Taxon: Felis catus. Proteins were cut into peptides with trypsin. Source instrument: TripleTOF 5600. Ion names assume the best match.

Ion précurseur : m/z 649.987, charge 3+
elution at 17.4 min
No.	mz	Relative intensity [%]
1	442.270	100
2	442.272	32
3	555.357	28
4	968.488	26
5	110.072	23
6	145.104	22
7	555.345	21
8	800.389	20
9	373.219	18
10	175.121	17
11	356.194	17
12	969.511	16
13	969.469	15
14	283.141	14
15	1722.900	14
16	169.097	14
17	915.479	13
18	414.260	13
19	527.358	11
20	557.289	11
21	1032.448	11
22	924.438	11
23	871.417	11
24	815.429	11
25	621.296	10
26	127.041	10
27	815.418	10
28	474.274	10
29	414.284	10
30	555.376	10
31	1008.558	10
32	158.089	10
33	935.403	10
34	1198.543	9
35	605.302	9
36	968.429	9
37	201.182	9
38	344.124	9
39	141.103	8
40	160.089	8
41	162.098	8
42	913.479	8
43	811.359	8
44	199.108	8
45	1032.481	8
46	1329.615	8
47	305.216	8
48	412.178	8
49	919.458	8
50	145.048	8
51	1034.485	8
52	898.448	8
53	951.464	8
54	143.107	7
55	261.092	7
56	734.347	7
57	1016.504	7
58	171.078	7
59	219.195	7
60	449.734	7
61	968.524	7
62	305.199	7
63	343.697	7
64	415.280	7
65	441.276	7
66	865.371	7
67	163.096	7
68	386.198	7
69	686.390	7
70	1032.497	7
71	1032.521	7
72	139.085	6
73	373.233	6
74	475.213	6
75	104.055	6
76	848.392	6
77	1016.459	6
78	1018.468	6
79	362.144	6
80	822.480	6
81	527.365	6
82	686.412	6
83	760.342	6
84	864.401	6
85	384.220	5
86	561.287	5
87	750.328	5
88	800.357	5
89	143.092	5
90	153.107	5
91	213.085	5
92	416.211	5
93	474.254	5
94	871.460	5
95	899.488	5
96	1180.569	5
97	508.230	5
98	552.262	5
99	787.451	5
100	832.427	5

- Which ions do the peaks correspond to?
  {"442.272": "b1", "555.357": "b2", "968.488": "y9-CH4SO", "110.072": "immonium H", "800.389": "y7-CH4SO", "373.219": "y3", "175.121": "y1", "356.194": "y3-NH3", "283.141": "PAN internal", "527.358": "a2", "815.429": "b4", "621.296": "y5", "474.274": "y4", "414.284": "a1", "1032.481": "y9", "1329.615": "y12-CH4SO", "449.734": "b5-H2O^2+", "343.697": "b3^2+", "686.390": "b3", "104.055": "immonium M", "864.401": "y7", "508.230": "y9-NH3^2+", "787.451": "a4"}

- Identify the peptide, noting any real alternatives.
  1) [+304.2054]-HLMETPANEM[+15.9949]TPTR [85%]
2) [+304.2054]-HLMETP[+15.9949]ANEMTPTR [10%]

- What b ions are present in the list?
  b1, b2, b3 and b4.